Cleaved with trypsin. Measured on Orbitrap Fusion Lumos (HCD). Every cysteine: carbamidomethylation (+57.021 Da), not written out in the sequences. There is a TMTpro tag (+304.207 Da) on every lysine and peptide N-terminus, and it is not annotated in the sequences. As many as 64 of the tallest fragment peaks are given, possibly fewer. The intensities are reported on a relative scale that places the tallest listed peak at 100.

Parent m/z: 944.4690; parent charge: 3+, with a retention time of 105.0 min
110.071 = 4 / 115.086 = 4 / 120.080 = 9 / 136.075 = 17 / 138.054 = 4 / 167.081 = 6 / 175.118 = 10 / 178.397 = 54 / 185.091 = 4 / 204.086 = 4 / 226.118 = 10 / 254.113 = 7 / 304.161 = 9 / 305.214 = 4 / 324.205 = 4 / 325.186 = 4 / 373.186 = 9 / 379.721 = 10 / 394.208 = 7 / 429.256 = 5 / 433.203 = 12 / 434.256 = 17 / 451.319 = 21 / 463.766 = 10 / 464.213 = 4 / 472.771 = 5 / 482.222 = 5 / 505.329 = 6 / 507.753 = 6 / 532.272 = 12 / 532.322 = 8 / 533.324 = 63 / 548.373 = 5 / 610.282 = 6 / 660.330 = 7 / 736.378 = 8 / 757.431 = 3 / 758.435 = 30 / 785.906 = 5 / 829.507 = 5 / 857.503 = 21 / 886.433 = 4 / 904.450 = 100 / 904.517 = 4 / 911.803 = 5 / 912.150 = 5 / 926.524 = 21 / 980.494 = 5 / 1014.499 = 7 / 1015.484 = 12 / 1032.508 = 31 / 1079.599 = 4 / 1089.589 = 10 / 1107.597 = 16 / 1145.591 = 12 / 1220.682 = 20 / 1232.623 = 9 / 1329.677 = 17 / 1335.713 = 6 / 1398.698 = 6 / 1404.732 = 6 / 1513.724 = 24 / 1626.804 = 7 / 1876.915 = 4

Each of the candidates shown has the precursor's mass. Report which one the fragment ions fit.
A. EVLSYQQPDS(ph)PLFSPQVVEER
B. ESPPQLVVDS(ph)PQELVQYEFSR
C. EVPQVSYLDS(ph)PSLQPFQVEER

Candidate C.

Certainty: 0.99
Marked peaks:
* 120.080 = immonium F
* 136.075 = immonium Y
* 167.081 = internal PS-H2O
* 175.118 = y1
* 185.091 = internal PS
* 226.118 = internal PQ
* 304.161 = y2
* 305.214 = intact tag
* 325.186 = internal VPQ
* 373.186 = internal QPF
* 433.203 = y3
* 434.256 = b1
* 505.329 = a2
* 507.753 = y8-H2O²⁺
* 532.272 = y4
* 533.324 = b2
* 660.330 = y5
* 758.435 = b4
* 829.507 = a5
* 857.503 = b5
* 886.433 = y7-H2O
* 904.450 = y7
* 911.803 = precursor-H3PO4³⁺
* 926.524 = b6-H2O
* 1014.499 = y8-H2O
* 1015.484 = y8-NH3
* 1032.508 = y8
* 1079.599 = a7
* 1089.589 = b7-H2O
* 1107.597 = b7
* 1145.591 = y9
* 1220.682 = b8
* 1232.623 = y10
* 1329.677 = y11
* 1335.713 = b9
* 1398.698 = y12-H3PO4
* 1404.732 = b10-H3PO4
* 1513.724 = y13-H3PO4
* 1626.804 = y14-H3PO4
* 1876.915 = y16-H3PO4